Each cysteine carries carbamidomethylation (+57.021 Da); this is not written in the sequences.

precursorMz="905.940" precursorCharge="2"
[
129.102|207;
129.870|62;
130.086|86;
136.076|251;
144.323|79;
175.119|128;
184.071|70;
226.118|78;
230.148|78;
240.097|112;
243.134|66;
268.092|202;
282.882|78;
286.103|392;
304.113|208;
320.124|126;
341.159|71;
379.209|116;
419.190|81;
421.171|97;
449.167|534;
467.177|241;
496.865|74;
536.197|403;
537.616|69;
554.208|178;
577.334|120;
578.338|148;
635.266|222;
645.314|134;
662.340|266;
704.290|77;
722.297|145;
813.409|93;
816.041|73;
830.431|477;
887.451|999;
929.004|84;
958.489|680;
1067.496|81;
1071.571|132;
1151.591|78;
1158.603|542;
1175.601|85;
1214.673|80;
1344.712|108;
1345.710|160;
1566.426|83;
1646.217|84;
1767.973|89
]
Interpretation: (+42.01)-SSSYSVSLAGPAPWGFR
Certainty: 0.99
Molecular formula: C83H119N21O25; Theoretical neutral mass: 1809.8686 Da; Cleavages seen: 11 of 16; Organism: Sparus aurata; Stretches of unproven order: S1-S3, P11-A12, P13-W14, G15-F16
Fragment assignments:
immonium Y	136.08
y1	175.12
internal AGP	226.12
b3-H2O	286.10
b3	304.11
internal PWG	341.16
y3	379.21
b4-H2O	449.17
b4	467.18
b5-H2O	536.20
b5	554.21
b6-H2O	635.27
y5-NH3	645.31
y5	662.34
b7-H2O	722.30
y7-NH3	813.41
y7	830.43
y8	887.45
y9	958.49
y10	1071.57
y11	1158.60
y13	1344.71
y13 iso1	1345.71

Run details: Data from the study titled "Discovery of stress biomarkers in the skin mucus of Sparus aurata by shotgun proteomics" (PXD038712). Sample organism: Sparus aurata. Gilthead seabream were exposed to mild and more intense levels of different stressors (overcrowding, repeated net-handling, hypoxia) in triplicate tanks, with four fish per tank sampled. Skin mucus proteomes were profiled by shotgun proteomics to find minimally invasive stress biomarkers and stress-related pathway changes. Sample details: material: skin mucus; treatment: hypoxia. The peptides come from proteins digested with trypsin. Acquired on Q Exactive.